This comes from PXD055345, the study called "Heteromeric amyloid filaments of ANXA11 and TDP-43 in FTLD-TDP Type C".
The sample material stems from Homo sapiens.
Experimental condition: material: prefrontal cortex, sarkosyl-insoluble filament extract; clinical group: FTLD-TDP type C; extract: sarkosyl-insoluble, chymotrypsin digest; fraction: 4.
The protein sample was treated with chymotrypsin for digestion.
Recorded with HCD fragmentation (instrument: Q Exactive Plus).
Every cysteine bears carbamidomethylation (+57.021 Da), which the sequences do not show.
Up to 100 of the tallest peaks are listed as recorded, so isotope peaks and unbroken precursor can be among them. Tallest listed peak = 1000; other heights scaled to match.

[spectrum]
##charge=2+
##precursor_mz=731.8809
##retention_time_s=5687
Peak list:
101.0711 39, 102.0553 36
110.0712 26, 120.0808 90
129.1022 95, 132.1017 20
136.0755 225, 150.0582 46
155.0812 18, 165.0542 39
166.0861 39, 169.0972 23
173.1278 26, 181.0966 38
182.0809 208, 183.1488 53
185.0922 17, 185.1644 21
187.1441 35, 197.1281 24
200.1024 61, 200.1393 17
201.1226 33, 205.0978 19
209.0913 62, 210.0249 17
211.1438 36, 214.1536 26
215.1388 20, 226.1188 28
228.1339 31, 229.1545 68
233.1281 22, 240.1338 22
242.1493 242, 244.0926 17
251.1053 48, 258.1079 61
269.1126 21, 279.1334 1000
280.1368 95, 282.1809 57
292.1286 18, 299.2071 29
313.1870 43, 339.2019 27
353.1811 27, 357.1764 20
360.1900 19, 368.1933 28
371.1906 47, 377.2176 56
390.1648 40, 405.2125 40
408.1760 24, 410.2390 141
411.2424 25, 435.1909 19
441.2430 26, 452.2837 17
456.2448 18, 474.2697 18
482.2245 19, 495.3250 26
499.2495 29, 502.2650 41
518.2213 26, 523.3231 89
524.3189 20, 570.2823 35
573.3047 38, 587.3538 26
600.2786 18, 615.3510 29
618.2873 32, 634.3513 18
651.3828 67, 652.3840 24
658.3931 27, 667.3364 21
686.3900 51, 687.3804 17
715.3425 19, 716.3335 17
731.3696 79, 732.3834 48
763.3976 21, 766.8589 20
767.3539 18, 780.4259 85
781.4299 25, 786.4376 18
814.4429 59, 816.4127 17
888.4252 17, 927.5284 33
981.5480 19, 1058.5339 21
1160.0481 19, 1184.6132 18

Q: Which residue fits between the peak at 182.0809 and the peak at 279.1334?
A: The difference is 97.0525, which corresponds to proline (P), residue mass 97.0528.

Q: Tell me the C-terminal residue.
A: Y = tyrosine.

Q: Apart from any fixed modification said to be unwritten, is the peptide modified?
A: No, nothing to report.

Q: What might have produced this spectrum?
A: AGIYPIAQIQEPY - near certain

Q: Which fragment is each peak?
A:
a2 101.0711
immonium E 102.0553
immonium Y 136.0755
y1 182.0809
int PI-CO 183.1488
int AQ 200.1024
int PI 211.1438
a3 214.1536
b3 242.1493
int QE 258.1079
y2 279.1334
y2 M+1 280.1368
int PIA 282.1809
int IAQ 313.1870
int IQE-H2O 353.1811
int IQE 371.1906
a4 377.2176
y3-H2O 390.1648
b4 405.2125
y3 408.1760
int PIAQ 410.2390
int PIAQ M+1 411.2424
int AQIQ 441.2430
a5 474.2697
int QIQE 499.2495
b5 502.2650
y4-H2O 518.2213
int PIAQI 523.3231
a6 587.3538
b6 615.3510
int PIAQIQ 651.3828
int PIAQIQ M+1 652.3840
a7 658.3931
b7 686.3900
b8 814.4429
b9 927.5284

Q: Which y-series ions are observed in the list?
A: y1, y2 and y3.

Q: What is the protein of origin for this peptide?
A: Guanine nucleotide-binding protein-like 1 (GNL1, P36915), residues 429 to 441.

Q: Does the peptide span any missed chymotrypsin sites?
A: Missed sites: 0.

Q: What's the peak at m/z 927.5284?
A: m/z 927.5284 is b9: the first 9 residues (AGIYPIAQI), charge 1+.